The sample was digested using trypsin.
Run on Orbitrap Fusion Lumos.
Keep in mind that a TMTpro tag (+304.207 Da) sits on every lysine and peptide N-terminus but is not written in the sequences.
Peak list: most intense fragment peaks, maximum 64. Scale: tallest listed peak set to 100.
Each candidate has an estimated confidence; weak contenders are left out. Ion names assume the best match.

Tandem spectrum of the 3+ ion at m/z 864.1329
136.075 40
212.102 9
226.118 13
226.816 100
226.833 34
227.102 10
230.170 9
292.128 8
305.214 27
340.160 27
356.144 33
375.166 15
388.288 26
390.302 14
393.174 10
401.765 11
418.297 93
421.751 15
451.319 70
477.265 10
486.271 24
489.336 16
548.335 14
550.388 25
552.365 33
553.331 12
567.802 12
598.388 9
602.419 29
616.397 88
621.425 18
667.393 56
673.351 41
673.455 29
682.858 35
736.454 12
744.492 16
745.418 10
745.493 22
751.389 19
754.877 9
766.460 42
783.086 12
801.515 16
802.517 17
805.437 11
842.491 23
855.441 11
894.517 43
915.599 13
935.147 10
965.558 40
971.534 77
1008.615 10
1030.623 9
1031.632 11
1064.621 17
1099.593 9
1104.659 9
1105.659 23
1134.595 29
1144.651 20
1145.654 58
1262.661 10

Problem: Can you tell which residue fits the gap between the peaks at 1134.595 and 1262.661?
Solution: The spacing of 128.066 matches glutamine (Q), whose residue mass is 128.059.

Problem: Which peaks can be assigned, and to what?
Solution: 552.37 y2 +KT | 667.39 y3 +D | 766.46 y4 +V | 894.52 y5 +Q | 965.56 y6 +A | 1064.62 y7 +V | 418.30 b1 +L | 616.40 b3 +PT | 842.49 b5 +PE | 971.53 b6 +E | 1134.60 b7 +Y | 1262.66 b8 +Q | 598.39 b3-H2O | 390.30 a1 | 356.14 PEE internal | 375.17 YQT-H2O internal | 393.17 YQT internal | 136.08 imm Y | 305.21 tag ion

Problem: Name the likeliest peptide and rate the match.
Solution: LPTPEEYQTYVAQVDKT
Confidence in the match: 99%

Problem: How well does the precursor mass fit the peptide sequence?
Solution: The theoretical m/z is 864.1347, which gives an error of -2.1 ppm.